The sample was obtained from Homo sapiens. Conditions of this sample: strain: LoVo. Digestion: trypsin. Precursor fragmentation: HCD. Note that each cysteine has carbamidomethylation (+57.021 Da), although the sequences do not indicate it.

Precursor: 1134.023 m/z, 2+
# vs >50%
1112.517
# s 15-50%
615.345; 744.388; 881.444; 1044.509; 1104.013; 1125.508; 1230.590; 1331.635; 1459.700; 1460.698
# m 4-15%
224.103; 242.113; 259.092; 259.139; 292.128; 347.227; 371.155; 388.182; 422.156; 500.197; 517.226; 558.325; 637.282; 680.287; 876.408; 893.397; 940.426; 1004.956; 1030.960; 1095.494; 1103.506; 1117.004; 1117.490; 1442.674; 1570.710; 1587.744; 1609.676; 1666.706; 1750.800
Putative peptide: [+43.0058]-SKEEYQQTWYHEGPNSLK (0.99)
PTMs: carbamylation on the N-terminus
Calculated mass: 2266.0291 Da
Taxon: Homo sapiens
Residues the ladder does not order: S1-K2, P14-N15, S16-K18
Fragment annotation:
ion	m/z
b2-17	242.113
int(EE)	259.092
b2	259.139
int(YQ)	292.128
y3	347.227
b3-17	371.155
b3	388.182
int(EEY)	422.156
b4-17	500.197
b4	517.226
y5	558.325
y6	615.345
b5	680.287
y7	744.388
y8	881.444
y15^2+	940.426
y16^2+	1004.956
y9	1044.509
precursor-17^2+	1125.508
y10	1230.590
y11	1331.635
y12-17	1442.674
y12	1459.700
y12 M+1	1460.698
y13-17	1570.710
y13	1587.744
y14	1750.800